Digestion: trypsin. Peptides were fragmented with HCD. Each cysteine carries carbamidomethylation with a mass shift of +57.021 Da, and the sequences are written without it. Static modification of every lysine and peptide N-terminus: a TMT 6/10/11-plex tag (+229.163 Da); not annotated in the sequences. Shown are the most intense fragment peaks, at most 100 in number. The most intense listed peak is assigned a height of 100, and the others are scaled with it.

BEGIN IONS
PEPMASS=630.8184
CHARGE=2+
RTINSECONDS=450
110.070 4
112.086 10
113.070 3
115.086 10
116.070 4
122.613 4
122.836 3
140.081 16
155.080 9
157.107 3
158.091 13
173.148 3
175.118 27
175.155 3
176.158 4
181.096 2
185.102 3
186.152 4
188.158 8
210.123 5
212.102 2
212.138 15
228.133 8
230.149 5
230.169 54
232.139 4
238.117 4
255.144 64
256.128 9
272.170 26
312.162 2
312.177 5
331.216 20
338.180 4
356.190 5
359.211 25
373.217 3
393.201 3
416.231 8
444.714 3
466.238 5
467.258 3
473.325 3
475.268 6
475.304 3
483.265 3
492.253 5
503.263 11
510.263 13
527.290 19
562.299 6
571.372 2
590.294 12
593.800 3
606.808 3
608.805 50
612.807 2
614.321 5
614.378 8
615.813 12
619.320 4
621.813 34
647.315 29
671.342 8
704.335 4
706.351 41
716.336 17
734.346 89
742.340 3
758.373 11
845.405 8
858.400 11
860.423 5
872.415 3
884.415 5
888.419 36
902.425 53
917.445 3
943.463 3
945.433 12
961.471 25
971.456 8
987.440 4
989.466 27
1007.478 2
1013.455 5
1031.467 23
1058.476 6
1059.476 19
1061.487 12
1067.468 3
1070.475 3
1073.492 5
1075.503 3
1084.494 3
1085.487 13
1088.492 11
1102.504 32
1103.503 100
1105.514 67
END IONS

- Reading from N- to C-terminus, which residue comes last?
  R (arginine).

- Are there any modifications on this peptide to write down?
  No, none to report.

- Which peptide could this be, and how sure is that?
  EGSSGSPGTPR [99%]

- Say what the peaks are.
  112.086 -> immonium R-NH3, 155.080 -> internal PG, 157.107 -> y1-H2O, 158.091 -> y1-NH3, 175.118 -> y1, 230.169 -> cleaved tag, 238.117 -> internal PGT-H2O, 255.144 -> y2-NH3, 256.128 -> internal PGT, 272.170 -> y2, 331.216 -> a1, 356.190 -> y3-NH3, 359.211 -> b1, 373.217 -> y3, 416.231 -> b2, 475.268 -> a3, 503.263 -> b3, 510.263 -> y5-NH3, 527.290 -> y5, 562.299 -> a4, 590.294 -> b4, 614.321 -> y6, 619.320 -> a5, 621.813 -> parent-H2O++, 647.315 -> b5, 671.342 -> y7, 706.351 -> a6, 716.336 -> b6-H2O, 734.346 -> b6, 758.373 -> y8, 845.405 -> y9, 860.423 -> a8, 884.415 -> y10-H2O, 888.419 -> b8, 902.425 -> y10, 961.471 -> a9, 971.456 -> b9-H2O, 989.466 -> b9

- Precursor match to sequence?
  Compared with the calculated m/z (630.8227), the error amounts to -6.8 ppm.

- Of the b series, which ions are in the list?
  b1, b2, b3, b4, b5, b6, b8 and b9.